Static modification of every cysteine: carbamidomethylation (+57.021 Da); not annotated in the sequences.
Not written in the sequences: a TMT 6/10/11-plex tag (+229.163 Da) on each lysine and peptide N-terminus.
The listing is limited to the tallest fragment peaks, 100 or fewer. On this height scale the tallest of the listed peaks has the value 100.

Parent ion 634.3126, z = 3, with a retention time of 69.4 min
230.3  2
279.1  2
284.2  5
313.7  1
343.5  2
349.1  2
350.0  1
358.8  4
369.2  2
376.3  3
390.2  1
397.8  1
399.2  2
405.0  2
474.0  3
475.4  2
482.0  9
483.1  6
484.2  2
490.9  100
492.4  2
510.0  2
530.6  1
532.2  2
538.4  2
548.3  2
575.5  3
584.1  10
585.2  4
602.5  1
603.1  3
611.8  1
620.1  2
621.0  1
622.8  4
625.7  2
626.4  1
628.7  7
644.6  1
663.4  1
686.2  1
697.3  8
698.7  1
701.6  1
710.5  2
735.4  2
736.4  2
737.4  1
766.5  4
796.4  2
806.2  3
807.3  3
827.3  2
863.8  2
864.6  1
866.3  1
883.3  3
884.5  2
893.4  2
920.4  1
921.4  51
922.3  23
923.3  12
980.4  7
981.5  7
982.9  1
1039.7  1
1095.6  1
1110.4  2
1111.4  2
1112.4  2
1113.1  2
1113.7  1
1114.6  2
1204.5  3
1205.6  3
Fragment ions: 584.1 [y5], 697.3 [y6 +I], 883.3 [y8 +GE], 980.4 [y9 +P], 490.9 [y9++], 548.3 [y10++ +D], 921.4 [b6], 1204.5 [b9 +PGE], 863.8 [b14++], 482.0 [y9-H2O++ or y9-NH3++], 585.2 [y5 isotope], 884.5 [y8 isotope], 922.3 [b6 isotope]
Peptide: IMTCADPGEITNGHR - near certain
PTMs: only the fixed ones; Chemical formula: C75[13C]4H130N23[15N]O26S2; Matched intensity: 61%; Bond coverage: 6 of 14; Protein's organism: Mus musculus; Residues the ladder does not order: I1-A5, G8-E9, T11-H14

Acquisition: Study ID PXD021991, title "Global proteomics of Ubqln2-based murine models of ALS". Organisms in this study: Homo sapiens and Mus musculus. Protease used: trypsin. These are CID spectra. The fragment scans are low resolution (about ±0.5 m/z).